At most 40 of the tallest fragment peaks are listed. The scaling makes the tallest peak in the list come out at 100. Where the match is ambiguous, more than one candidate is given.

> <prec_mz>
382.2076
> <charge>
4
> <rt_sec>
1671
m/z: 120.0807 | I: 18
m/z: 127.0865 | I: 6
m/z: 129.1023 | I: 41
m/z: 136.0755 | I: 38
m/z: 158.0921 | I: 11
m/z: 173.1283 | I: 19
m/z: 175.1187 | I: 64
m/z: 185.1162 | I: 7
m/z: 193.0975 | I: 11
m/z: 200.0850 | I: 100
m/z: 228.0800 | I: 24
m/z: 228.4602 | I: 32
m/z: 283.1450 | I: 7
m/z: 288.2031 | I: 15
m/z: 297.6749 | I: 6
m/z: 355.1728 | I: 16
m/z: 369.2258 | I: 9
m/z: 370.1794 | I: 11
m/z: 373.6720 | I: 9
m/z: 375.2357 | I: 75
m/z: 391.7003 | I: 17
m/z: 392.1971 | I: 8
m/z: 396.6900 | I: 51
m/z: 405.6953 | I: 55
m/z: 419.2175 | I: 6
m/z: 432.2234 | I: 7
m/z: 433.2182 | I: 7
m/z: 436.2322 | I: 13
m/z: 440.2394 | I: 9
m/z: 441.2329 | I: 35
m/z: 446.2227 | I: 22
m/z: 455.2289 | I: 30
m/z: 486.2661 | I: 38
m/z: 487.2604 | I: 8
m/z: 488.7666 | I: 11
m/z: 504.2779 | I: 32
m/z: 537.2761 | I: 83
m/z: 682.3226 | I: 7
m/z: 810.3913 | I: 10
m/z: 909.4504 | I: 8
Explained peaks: y1 +R at 175.1187, y2 +I at 288.2031, y3 +S at 375.2357, y4 +E at 504.2779, b6++ at 355.1728, b7 +T at 810.3913, b7++ at 405.6953, b8 +V at 909.4504, b8++ at 455.2289, y1-NH3 at 158.0921, y4-H2O at 486.2661, b7-H2O++ at 396.6900, b8-H2O++ at 446.2227
Candidates, best first:
1. ASEHRQTVLESIR: high, 99%
Modifications: none; Chemical formula: C63H108N22O22; Calculated mass: 1524.8009 Da; Mass error: +0.3 ppm; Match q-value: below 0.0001; From protein: ATPase family AAA domain-containing protein 3B (ATAD3B, Q5T9A4); Stretches of unproven order: A1-Q6

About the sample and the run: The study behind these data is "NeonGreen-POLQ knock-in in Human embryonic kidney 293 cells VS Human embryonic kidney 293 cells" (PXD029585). Species: Homo sapiens. The sample: strain: HEK-293T; material: nuclear extract; extract: mNeonGreen-Trap immunoprecipitation. Digestion of the proteins employed trypsin. Mass spectrometer: Orbitrap Exploris 480. Fragmentation method: HCD.